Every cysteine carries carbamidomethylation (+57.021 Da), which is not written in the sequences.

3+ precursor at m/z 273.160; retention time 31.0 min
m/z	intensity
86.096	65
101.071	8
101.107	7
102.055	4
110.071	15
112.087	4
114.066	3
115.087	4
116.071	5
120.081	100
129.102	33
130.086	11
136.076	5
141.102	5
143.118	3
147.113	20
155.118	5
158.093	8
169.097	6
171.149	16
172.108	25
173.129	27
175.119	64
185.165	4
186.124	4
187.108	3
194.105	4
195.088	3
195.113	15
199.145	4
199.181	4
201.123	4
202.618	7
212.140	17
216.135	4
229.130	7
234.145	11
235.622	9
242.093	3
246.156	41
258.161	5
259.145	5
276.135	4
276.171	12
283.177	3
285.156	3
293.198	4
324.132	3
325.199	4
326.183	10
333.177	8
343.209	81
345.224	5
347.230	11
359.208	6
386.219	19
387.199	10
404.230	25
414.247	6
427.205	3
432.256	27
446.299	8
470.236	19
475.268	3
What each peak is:
101.071 imm(Q)
101.107 a1
112.087 imm(R-17)
120.081 imm(F)
141.102 int. AP-28
158.093 y1-17
169.097 int. AP
172.108 y3^2
175.119 y1
194.105 b3-17^2
202.618 b3^2
229.130 y2-17
246.156 y2
258.161 b2-18
259.145 b2-17
276.135 int. FQ
276.171 b2
325.199 y3-18
326.183 y3-17
343.209 y3
386.219 b3-18
387.199 b3-17
404.230 b3
414.247 y4
475.268 b4
Possible peptides:
  KFQAPAR	98%
Mods: none
Elemental formula: C37H60N12O9
Explained intensity: 54%
Backbone bonds with an ion: 5 of 6
From protein: LIM domain and actin-binding protein 1 (LIMA1, Q9UHB6)
Precursor neutral mass: 816.458 Da
Stretches of unproven order: K1-F2

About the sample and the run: Sample: Homo sapiens. Recorded for this sample: strain: HEK293; material: immunoprecipitated MAVS protein gel band; genotype: MAVS overexpression (plasmid transfection); time: 24 h after transfection; extract: MAVS immunoprecipitation, in-gel trypsin digest. Cleavage enzyme: trypsin. Tandem mass spectra were obtained on Orbitrap Exploris 480 by means of HCD fragmentation.